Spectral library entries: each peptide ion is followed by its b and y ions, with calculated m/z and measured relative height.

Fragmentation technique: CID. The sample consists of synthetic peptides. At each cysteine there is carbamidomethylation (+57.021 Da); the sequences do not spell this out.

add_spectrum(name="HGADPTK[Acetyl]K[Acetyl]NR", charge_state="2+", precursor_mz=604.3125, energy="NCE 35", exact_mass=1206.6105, mzs=np.array([195.0876, 266.1248, 289.1619, 381.1517, 414.2403, 459.2674, 460.2352, 471.7538, 535.7831, 629.3729, 730.4206, 749.3577, 827.4734, 919.4632, 942.5003, 1013.5374, 1033.5061, 1070.5588]), intensities=np.array([9, 5, 2, 62, 7, 4, 1, 2, 2, 2, 1, 3, 100, 2, 12, 14, 1, 15]), label=["b2", "b3", "y2", "b4", "y6^2", "y3", "b8^2", "y7^2", "y9^2", "y4", "y5", "b7", "y6", "b8", "y7", "y8", "b9", "y9"])

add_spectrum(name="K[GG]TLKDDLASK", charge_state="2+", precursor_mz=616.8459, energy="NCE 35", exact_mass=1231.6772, mzs=np.array([234.1448, 305.1819, 344.1928, 408.2165, 418.2660, 445.2531, 457.2769, 464.7585, 495.7769, 500.2771, 533.2930, 543.7931, 585.3719, 648.3199, 700.3988, 776.4149, 815.4258, 889.4989, 928.5098, 990.5466, 999.5469, 1086.5790]), intensities=np.array([36, 19, 13, 2, 88, 8, 24, 3, 5, 8, 43, 10, 14, 29, 26, 32, 100, 52, 29, 13, 69, 38]), label=["y2", "y3", "b2", "b6^2", "y4", "y8^2", "b3", "b7^2", "y9^2", "b8^2", "y5", "b9^2", "b4", "y6", "b5", "y7", "b6", "y8", "b7", "y9", "b8", "b9"])

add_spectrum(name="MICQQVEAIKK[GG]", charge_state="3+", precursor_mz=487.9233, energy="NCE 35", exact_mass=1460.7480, mzs=np.array([245.1318, 251.6710, 261.1557, 287.1896, 351.7109, 389.2507, 401.2451, 405.1625, 465.2744, 502.3347, 529.3036, 533.2211, 573.3719, 601.3070, 609.3190, 661.2796, 665.8610, 702.4145, 760.3480, 801.4828, 889.3906, 960.4277, 1073.5118]), intensities=np.array([17, 2, 13, 9, 6, 26, 19, 12, 5, 40, 9, 10, 79, 19, 100, 83, 29, 100, 25, 7, 7, 4, 3]), label=["b2", "y3^2", "y1", "y4^2", "y5^2", "y2", "y6^2", "b3", "y7^2", "y3", "y8^2", "b4", "y4", "b10^2", "y9^2", "b5", "y10^2", "y5", "b6", "y6", "b7", "b8", "b9"])

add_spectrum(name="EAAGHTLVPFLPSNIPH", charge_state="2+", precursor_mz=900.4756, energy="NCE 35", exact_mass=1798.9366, mzs=np.array([253.1295, 438.7323, 466.2045, 480.2565, 567.2885, 568.8086, 664.3413, 680.3362, 717.8724, 736.4064, 764.9172, 774.4145, 777.4254, 779.4046, 800.4357, 822.9409, 835.9543, 876.4574, 924.4938, 1021.5466, 1023.5258, 1120.6150, 1136.6099, 1233.6626, 1334.7467, 1434.7375, 1547.8217]), intensities=np.array([3, 1, 4, 1, 5, 2, 32, 11, 1, 2, 1, 4, 6, 65, 4, 3, 2, 1, 2, 100, 20, 16, 23, 7, 7, 2, 21]), label=["y2", "b9^2", "b5", "y4", "y5", "b11^2", "y6", "b7", "b14^2", "y13^2", "y14^2", "b15^2", "y7", "b8", "y15^2", "b16^2", "y16^2", "b9", "y8", "y9", "b10", "y10", "b11", "b12", "y12", "b14", "b15"])

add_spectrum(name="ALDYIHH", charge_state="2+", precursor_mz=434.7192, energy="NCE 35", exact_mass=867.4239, mzs=np.array([156.0768, 185.1284, 293.1357, 300.1554, 342.6586, 399.2007, 406.2197, 463.2187, 569.2831, 576.3028, 684.3100, 713.3617, 797.3940]), intensities=np.array([5, 24, 5, 16, 24, 20, 15, 4, 24, 2, 100, 7, 1]), label=["y1", "b2", "y2", "b3", "y5^2", "y6^2", "y3", "b4", "y4", "b5", "y5", "b6", "y6"])